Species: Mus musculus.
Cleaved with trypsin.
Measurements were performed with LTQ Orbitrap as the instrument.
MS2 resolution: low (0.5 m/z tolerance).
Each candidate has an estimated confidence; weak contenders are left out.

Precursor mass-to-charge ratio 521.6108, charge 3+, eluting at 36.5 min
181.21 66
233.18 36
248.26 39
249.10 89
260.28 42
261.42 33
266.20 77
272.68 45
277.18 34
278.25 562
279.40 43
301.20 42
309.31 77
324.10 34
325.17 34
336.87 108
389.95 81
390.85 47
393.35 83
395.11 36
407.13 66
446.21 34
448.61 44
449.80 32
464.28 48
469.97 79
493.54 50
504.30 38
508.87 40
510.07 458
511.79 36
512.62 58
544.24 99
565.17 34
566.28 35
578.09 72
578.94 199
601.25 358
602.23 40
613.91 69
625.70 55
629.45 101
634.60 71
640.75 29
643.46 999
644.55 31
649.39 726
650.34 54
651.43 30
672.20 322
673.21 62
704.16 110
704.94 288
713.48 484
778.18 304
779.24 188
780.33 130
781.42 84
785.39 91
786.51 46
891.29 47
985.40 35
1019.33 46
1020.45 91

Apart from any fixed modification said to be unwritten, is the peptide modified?
Yes, the peptide carries a heavy SILAC label on R14.

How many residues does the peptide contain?
14 amino acid residues.

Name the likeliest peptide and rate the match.
HQALQAEIAGHEPR[Label:13C(6)]
ID confidence: secure
Could also be: n/a

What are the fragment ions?
181.21 y1
278.25 y2
407.13 y3
544.24 y4
601.25 y5
672.20 y6
785.39 y7
393.35 y7²⁺
985.40 y9
613.91 y11²⁺
713.48 y13²⁺
266.20 b2
778.18 b7
389.95 b7²⁺
891.29 b8
446.21 b8²⁺
510.07 b10²⁺
578.94 b11²⁺
643.46 b12²⁺
249.10 b2-NH3
336.87 y6²⁺ or b3
649.39 b6 or y12²⁺
602.23 y5 isotope
673.21 y6 isotope
779.24 b7 isotope
786.51 y7 isotope

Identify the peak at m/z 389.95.
m/z 389.95: b7²⁺, the first 7 residues (HQALQAE), charge 2+.

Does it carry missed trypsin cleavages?
Missed sites: 0.

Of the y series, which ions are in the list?
y1, y2, y3, y4, y5, y6, y7, y9, y11 and y13.

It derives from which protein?
Spectrin alpha chain, non-erythrocytic 1 (Sptan1, P16546), residues 826 to 839.